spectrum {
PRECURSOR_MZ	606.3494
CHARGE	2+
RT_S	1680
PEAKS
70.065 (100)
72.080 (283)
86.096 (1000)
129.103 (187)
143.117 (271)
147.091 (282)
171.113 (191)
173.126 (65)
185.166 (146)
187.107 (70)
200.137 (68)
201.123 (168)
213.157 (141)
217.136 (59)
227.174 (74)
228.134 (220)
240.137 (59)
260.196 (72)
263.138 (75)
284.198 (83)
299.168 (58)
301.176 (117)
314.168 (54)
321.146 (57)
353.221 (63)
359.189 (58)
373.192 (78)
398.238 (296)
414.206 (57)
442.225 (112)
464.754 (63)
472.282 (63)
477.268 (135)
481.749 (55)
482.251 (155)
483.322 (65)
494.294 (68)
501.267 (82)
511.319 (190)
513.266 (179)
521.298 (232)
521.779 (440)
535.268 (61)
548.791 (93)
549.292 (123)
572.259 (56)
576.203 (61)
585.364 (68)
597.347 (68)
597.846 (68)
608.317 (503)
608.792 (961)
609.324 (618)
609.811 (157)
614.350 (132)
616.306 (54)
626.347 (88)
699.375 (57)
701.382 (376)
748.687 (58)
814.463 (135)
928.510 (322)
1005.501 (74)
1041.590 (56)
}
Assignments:
- y2 +IK, 260.196
- y5 +PEQ, 614.350
- y6 +S, 701.382
- y7 +I, 814.463
- y8 +N, 928.510
- y8^2, 464.754
- y9 +I, 1041.590
- y9^2, 521.298
- b2 +AV, 171.113
- b3 +I, 284.198
- b4 +N, 398.238
- b5 +I, 511.319
- y1-H2O, 129.103
- y5-NH3^2, 299.168
- b5-NH3, 494.294
- a2, 143.117
- p-H2O^2, 597.347
- p-NH3^2, 597.846
- P immonium, 70.065
- V immonium, 72.080
- L/I immonium, 86.096
Best match: AVINISPEQIK
Certainty: 99%
Mods: none
Formula: C54H94N14O17
Intensity explained: 41%
Bond coverage: 6 of 10
Protein's organism: Methylotuvimicrobium alcaliphilum
Neutral mass: 1210.684 Da

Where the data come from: Taxonomy: Methylotuvimicrobium alcaliphilum 20Z. Sample conditions: material: cells; medium: Pi medium with methane. The proteins underwent trypsin digestion. What were the spectra measured on? 6550 iFunnel Q-TOF LC/MS.